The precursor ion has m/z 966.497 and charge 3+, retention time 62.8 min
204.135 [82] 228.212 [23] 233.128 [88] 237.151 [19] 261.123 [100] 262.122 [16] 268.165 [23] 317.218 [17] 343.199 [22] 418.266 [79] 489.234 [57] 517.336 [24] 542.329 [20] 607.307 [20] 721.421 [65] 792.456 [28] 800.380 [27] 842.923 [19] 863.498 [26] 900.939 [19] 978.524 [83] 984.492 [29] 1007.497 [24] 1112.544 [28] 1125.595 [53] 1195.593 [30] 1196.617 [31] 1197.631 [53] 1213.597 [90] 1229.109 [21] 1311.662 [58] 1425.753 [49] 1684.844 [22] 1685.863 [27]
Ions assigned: 204.135 is y2 | 317.218 is y3 | 418.266 is y4 | 517.336 is y5 | 721.421 is y7 | 792.456 is y8 | 863.498 is y9 | 978.524 is y10 | 1125.595 is y11 | 1196.617 is y12 | 1311.662 is y13 | 1684.844 is y16 | 842.923 is y16++ | 343.199 is b4 | 542.329 is b6 | 984.492 is b10 | 1112.544 is b11 | 1213.597 is b12 | 607.307 is b12++ | 268.165 is b3-H2O | 1195.593 is b12-H2O | 233.128 is PY-CO internal | 261.123 is PY internal | 489.234 is PYID internal
Matches:
1) ATLGAKPDTEQTPYIDAFDAAGFVTIGK: 0.90
Calculated monoisotopic mass: 2896.4495 Da
Intensity explained: 80%
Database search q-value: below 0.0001
Species: Caulobacter vibrioides

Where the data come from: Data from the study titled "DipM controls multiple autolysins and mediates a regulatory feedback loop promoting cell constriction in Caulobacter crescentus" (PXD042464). The sample under study is from Caulobacter vibrioides. Recorded for this sample: strain: NA1000 derivative; material: cells; extract: anti-FLAG co-immunoprecipitation after formaldehyde crosslinking. Proteins were proteolysed with trypsin. The instrument was Q Exactive Plus, and the fragmentation method was HCD.